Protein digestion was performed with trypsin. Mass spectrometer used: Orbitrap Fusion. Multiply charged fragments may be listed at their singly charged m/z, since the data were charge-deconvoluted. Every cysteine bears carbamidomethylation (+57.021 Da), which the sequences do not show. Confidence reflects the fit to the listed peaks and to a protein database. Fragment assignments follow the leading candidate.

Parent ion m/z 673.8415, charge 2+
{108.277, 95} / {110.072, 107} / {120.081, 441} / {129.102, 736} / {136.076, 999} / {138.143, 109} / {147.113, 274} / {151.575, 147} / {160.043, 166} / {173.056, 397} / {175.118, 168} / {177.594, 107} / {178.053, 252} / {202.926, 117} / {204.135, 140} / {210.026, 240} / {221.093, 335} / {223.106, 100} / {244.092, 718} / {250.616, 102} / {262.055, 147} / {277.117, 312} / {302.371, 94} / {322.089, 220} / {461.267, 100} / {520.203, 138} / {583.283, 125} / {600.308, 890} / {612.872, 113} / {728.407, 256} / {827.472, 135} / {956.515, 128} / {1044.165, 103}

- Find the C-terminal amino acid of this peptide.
  That is lysine (K).

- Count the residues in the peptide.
  Length: 13 residues.

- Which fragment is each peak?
  147.113 (y1 +K); 204.135 (y2 +G); 600.308 (y6); 728.407 (y7 +K); 827.472 (y8 +V); 956.515 (y9 +E); 173.056 (b2 +DG); 244.092 (b3 +A); 520.203 (b5 +FE); 129.102 (y1-H2O); 583.283 (y6-NH3); 277.117 (internal FE); 120.081 (F immonium)

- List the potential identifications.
  DGAFEVKPANNGK (0.99)

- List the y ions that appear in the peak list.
  y1, y2, y6, y7, y8 and y9.

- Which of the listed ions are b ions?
  b2, b3 and b5.

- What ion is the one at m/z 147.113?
  m/z: 147.113 | Ion: y1 | Description: the last residue (K), charge 1+

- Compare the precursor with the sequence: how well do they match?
  Referenced to the computed m/z of 673.8386, the error is +4.3 ppm.